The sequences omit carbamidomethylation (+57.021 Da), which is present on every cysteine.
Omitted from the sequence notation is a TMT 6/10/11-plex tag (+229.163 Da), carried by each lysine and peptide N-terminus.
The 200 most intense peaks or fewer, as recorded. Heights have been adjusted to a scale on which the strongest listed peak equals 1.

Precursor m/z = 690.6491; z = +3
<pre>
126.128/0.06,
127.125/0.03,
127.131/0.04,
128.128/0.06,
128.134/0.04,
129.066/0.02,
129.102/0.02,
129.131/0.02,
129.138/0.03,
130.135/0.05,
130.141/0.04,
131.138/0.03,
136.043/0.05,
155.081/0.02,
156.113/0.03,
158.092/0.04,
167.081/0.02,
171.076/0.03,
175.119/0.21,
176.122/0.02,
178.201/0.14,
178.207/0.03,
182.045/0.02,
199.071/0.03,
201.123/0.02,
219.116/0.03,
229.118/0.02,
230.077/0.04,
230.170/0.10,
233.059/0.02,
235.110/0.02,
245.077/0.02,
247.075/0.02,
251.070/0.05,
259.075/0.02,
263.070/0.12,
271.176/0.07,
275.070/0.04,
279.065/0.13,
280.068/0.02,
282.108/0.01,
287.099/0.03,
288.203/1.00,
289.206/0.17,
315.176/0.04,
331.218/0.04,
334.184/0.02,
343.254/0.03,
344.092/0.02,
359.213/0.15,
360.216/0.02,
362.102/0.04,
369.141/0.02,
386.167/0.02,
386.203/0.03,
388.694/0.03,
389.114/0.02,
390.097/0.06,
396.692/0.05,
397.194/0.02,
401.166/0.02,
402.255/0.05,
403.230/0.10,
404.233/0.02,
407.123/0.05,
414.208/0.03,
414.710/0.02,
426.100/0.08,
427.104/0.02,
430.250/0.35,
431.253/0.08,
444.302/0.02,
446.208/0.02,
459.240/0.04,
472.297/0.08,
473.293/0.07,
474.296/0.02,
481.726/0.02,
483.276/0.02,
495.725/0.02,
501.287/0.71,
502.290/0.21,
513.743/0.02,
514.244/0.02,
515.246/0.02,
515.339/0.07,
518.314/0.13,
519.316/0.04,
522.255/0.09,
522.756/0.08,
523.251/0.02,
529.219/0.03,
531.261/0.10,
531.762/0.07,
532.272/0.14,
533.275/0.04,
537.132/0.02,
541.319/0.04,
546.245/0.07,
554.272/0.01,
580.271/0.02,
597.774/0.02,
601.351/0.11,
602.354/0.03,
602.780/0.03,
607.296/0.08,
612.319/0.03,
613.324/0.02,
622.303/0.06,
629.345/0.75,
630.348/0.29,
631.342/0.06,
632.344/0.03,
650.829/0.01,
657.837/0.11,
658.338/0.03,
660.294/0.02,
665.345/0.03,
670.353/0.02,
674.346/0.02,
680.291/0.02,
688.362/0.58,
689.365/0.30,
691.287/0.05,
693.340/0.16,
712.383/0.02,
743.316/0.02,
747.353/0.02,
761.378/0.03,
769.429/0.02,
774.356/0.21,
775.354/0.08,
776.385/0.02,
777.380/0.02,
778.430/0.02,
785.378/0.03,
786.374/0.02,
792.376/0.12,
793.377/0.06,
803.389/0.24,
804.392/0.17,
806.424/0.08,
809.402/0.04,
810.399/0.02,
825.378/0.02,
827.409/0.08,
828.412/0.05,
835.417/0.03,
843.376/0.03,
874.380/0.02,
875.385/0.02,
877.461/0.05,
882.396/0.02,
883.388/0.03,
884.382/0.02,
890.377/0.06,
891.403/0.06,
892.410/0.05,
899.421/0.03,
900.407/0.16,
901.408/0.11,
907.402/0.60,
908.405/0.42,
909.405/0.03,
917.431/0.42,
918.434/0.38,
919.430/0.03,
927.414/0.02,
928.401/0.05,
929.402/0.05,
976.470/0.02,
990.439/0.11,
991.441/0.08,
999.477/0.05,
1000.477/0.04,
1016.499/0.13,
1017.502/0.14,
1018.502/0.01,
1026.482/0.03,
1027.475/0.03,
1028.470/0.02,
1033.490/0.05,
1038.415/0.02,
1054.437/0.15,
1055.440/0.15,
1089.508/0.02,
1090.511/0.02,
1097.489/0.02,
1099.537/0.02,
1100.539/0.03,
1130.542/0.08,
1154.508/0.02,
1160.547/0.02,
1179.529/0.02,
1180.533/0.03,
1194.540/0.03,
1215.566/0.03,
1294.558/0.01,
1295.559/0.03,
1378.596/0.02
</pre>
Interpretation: EAAQM(+15.99)DM(+31.99)VNDGVEDLR
Probability correct: 0.90
Next best: none close
PTMs: oxidation on M5 and dioxidation on M7 | Calculated monoisotopic mass: 2068.9244 Da | Order not shown by the fragments: none
Marked peaks:
mz,ion
288.203,y2
629.345,b4
501.287,b3
688.362,y6
917.431,y8
918.434,y8 isotope
430.250,b2
689.365,y6 isotope
630.348,b4 isotope
803.389,y7
175.119,y1
502.290,b3 isotope
804.392,y7 isotope
289.206,y2 isotope
900.407,y8-NH3
1054.437,b7
359.213,b1
1055.440,b7 isotope
1017.502,y9 isotope
532.272,y4
279.065,int(DM(+31.99))
1016.499,y9
263.070,int(M(+15.99)D)
901.408,y8-NH3 isotope
601.351,a4
990.439,b7-CH4SO
230.170,whole tag
403.230,y3
431.253,b2 isotope
827.409,b6-CH4SO
991.441,b7-CH4SO isotope
426.100,int(M(+15.99)DM(+31.99))
473.293,a3
271.176,y2-NH3
891.403,b6
126.128,tag reporter
128.128,tag reporter
631.342,y5
130.135,tag reporter
251.070,int(DM(+31.99)-CO)
892.410,b6 isotope
402.255,a2
999.477,y9-NH3
828.412,b6-CH4SO isotope
533.275,y4 isotope
230.077,int(ND)
128.134,tag reporter
127.131,tag reporter
158.092,y1-NH3
1000.477,y9-NH3 isotope
331.218,a1
130.141,tag reporter
899.421,y8-H2O
602.354,a4 isotope
287.099,int(NDG)
386.203,y3-NH3
129.138,tag reporter
785.378,y7-H2O
612.319,b4-NH3
632.344,y5 isotope
1180.533,y10 isotope
919.430,y8 2nd isotope
131.138,tag reporter
127.125,tag reporter
404.233,y3 isotope
129.131,tag reporter
515.246,y4-NH3
360.216,b1 isotope
245.077,int(ED)
875.385,b6-NH3 isotope
401.166,int(DGVE)
874.380,b6-NH3
176.122,y1 isotope
474.296,a3 isotope
1179.529,y10
386.167,int(VNDG)
613.324,b4-NH3 isotope
483.276,b3-H2O
201.123,int(VE-CO)
670.353,y6-H2O
712.383,b5-CH4SO
1089.508,b8-CH4SO
280.068,int(DM(+31.99)) isotope
229.118,int(VE)
776.385,b5
427.104,int(M(+15.99)DM(+31.99)) isotope
1090.511,b8-CH4SO isotope
1294.558,y11
1018.502,y9 2nd isotope

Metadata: The biological source of the sample is Mus musculus. Sample details: run type: fraction series; material: liver; genotype: Hlcs floxed; time: 24 h fasted; tmt mix: eGFP-injected control and iCre-injected Hlcs liver knockout; fraction: 23. enzyme=trypsin. For these measurements the instrument was Orbitrap Fusion Lumos and fragmentation was done by HCD.